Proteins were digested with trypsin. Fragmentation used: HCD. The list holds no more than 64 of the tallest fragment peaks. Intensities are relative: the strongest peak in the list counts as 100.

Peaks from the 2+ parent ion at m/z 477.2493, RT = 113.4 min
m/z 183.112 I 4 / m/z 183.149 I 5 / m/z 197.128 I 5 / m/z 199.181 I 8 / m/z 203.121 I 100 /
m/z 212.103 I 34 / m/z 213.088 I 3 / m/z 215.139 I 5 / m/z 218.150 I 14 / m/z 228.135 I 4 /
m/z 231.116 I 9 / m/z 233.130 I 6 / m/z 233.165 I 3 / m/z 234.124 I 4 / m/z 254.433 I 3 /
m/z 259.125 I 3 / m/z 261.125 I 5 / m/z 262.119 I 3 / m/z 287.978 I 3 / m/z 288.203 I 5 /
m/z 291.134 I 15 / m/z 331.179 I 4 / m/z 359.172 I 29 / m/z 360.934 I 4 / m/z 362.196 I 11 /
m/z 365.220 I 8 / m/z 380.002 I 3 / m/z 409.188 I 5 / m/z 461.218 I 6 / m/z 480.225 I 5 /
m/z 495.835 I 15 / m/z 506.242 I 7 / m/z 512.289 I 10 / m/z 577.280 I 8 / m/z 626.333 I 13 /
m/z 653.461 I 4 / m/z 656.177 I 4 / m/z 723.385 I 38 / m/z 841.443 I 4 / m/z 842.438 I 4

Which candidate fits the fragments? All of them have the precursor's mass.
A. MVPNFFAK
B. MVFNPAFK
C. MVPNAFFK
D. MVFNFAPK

Best fit: A

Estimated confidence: 0.99
Peak labels: 197.128 (int(VP)) | 203.121 (a2+) | 212.103 (int(PN)) | 218.150 (y2+) | 231.116 (b2+) | 234.124 (int(NF-CO)) | 262.119 (int(NF)) | 359.172 (int(PNF)) | 362.196 (y6++) | 365.220 (y3+) | 409.188 (int(NFF)) | 480.225 (int(NFFA)) | 506.242 (int(PNFF)) | 512.289 (y4+) | 577.280 (int(PNFFA)) | 626.333 (y5+) | 723.385 (y6+)